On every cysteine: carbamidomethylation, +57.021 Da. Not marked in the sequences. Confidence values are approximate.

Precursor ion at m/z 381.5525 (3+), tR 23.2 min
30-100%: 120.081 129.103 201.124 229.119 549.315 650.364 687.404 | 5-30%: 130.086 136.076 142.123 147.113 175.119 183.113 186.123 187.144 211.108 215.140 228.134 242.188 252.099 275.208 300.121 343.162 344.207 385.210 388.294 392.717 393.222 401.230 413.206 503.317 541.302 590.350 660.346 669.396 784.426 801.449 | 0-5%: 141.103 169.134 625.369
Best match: IDLNPSDIKK
Conf.: near certain
Modified residues: none
Calculated monoisotopic mass: 1141.6343 Da
Mass error: +1.2 ppm
Intensity explained: 64%
Observed mass: 1141.636 Da
Marked peaks:
y1-H2O+	129.103
y1-NH3+	130.086
y1+	147.113
a2+	201.124
b2-H2O+	211.108
int LN	228.134
b2+	229.119
int IK	242.188
y2+	275.208
int PSD	300.121
int DLN	343.162
y6++	344.207
y3+	388.294
y7-NH3++	392.717
y7++	401.230
int PSDI	413.206
y4+	503.317
int PSDIK	541.302
y5+	590.350
y6-H2O+	669.396
y6+	687.404
y7-NH3+	784.426
y7+	801.449

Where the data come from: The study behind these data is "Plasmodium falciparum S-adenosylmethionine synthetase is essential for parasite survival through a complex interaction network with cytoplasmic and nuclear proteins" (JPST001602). The sample: organism: Plasmodium falciparum; strain: NF54; extract: streptavidin pull-down of biotinylated proteins; method: nanoLC-MS/MS Orbitrap Exploris 480 DDA positive mode. Digestion of the proteins employed trypsin. The fragments were produced by HCD.